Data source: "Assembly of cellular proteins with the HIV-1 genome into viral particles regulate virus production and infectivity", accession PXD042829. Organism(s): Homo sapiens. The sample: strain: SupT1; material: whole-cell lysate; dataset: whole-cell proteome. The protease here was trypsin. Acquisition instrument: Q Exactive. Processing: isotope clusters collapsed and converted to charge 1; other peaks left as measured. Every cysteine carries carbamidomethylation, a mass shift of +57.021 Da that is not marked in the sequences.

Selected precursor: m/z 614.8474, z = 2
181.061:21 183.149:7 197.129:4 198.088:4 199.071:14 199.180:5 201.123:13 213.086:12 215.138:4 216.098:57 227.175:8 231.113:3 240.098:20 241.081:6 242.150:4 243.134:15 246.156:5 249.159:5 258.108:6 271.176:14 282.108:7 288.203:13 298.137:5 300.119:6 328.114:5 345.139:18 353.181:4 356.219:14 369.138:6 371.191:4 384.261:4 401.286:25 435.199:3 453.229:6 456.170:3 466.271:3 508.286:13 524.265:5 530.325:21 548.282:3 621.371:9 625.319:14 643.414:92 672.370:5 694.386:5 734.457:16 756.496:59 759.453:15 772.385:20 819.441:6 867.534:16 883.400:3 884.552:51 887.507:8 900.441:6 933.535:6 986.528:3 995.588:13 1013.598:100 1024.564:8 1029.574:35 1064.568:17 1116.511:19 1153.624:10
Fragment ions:
288.203,y2
401.286,y3
530.325,y4
643.414,y5
756.496,y6
884.552,y7
1013.598,y8
216.098,b2
345.139,b3
271.176,y2-NH3
384.261,y3-NH3
867.534,y7-NH3
995.588,y8-H2O
198.088,b2-H2O
199.071,b2-NH3
328.114,b3-NH3
456.170,b4-NH3
199.180,internal IL-CO
215.138,internal LE-CO
227.175,internal IL
240.098,internal QE-H2O
242.150,internal QI
243.134,internal LE
258.108,internal QE
353.181,internal EQI-H2O
356.219,internal ILE
371.191,internal EQI
Sequences that fit:
1. SQEQILEILR (confidence 99%)
Modifications: none; Molecular formula: C53H93N15O18; Theoretical neutral mass: 1227.6823 Da; Precursor error: -1.7 ppm; Backbone bonds with an ion: 7 of 9; From protein: Nucleoprotein TPR (TPR, P12270); Taxon: Homo sapiens; Neutral mass: 1227.680 Da; Order taken from the database: S1-Q2, L9-R10